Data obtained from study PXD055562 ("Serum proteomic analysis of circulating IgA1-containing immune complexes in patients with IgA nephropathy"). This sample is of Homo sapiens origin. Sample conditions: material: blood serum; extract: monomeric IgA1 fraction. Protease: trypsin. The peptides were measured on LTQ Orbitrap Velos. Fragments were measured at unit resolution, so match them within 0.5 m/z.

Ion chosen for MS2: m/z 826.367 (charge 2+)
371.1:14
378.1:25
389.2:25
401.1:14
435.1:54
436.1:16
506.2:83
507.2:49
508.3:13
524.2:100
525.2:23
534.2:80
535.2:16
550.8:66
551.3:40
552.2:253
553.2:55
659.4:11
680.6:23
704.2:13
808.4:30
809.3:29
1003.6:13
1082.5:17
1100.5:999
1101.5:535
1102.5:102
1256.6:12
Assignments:
378.1: b3-H2O+
435.1: b4-H2O+
436.1: b4-H2O+ isotope
524.2: a5+
534.2: b5-H2O+
535.2: b5-H2O+ isotope
550.8: y10++
552.2: b5+
553.2: b5+ isotope
659.4: y5+
680.6: y13++
1082.5: y10-H2O+
1100.5: y10+
1101.5: y10+ isotope
Potential peptides:
1. EYCGVPGDGDEELLR [good, 90%]
Mods: none
Calculated mass: 1650.7196 Da
Share of listed intensity explained: 83%
Cleavages seen: 3 of 14
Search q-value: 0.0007
Protein match: Protein AMBP (AMBP, P02760)
Protein positions: 335-349
Species: Homo sapiens
Order not shown by the fragments: E1-Y2, C3-V5, P6-D10, E11-R15